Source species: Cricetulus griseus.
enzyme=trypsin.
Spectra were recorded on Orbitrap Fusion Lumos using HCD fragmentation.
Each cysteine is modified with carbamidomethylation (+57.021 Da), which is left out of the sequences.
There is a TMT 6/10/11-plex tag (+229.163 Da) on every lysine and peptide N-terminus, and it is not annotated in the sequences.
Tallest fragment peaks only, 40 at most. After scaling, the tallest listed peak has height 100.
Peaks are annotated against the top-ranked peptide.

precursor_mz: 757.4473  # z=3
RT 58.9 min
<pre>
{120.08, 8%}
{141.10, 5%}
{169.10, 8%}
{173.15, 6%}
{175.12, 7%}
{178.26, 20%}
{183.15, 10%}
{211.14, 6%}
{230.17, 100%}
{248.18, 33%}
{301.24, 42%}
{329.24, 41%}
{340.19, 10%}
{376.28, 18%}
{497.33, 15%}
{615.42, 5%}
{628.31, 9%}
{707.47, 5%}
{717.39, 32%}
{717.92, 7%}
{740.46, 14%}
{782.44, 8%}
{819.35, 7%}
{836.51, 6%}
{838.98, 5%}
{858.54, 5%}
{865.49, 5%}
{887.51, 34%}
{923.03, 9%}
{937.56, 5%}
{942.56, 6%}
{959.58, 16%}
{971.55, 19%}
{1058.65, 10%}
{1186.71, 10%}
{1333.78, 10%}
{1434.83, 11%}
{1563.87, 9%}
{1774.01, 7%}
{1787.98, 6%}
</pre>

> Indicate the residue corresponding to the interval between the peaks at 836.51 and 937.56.
The distance between the peaks is 101.05, which fits the residue mass of threonine (T), 101.05.

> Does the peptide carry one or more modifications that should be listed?
Negative.

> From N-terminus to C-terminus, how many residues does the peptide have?
16 residues.

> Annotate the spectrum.
376.28 = y1; 858.54 = y5; 959.58 = y6; 1058.65 = y7; 1186.71 = y8; 1333.78 = y9; 1434.83 = y10; 717.92 = y10++; 1563.87 = y11; 782.44 = y11++; 838.98 = y12++; 1774.01 = y13; 887.51 = y13++; 923.03 = y14++; 971.55 = y15++; 329.24 = b1; 497.33 = b3; 707.47 = b5; 836.51 = b6; 937.56 = b7; 740.46 = y4-NH3; 942.56 = y6-NH3; 301.24 = a1; 141.10 = internal-PA-CO; 169.10 = internal-PA; 183.15 = internal-PL-CO; 211.14 = internal-PL; 340.19 = internal-PLE; 120.08 = Imm-F; 230.17 = intact tag

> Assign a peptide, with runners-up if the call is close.
#1 VPAPLETFQVTTPQRK [high, 99%]

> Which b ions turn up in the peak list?
b1, b3, b5, b6 and b7.

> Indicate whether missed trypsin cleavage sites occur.
Missed sites: 1, after R15.